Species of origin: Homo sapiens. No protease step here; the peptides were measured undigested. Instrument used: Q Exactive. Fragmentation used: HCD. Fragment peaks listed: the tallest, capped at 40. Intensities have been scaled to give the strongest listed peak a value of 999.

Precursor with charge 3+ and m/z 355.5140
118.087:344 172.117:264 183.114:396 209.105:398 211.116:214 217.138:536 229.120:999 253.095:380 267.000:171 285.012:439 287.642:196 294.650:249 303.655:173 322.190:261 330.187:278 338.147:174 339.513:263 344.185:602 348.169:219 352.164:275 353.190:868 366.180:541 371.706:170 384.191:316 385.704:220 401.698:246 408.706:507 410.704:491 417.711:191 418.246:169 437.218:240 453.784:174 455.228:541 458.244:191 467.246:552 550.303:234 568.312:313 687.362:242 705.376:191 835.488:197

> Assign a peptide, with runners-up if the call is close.
MLDHIAHEV
Posterior probability: 99%

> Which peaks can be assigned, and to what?
118.087 → y1
209.105 → AH internal
217.138 → a2
229.120 → y2-H2O
253.095 → DH internal
322.190 → HIA internal
338.147 → AHE internal
344.185 → y6-H2O²⁺
353.190 → y6²⁺
366.180 → y3-H2O
384.191 → y3
401.698 → y7-H2O²⁺
410.704 → y7²⁺
437.218 → y4-H2O
455.228 → y4
458.244 → y8-H2O²⁺
467.246 → y8²⁺
550.303 → y5-H2O
568.312 → y5
687.362 → y6-H2O
705.376 → y6

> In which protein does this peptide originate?
Zinc finger homeobox protein 3 (ZFHX3, Q15911), residues 2670 to 2678.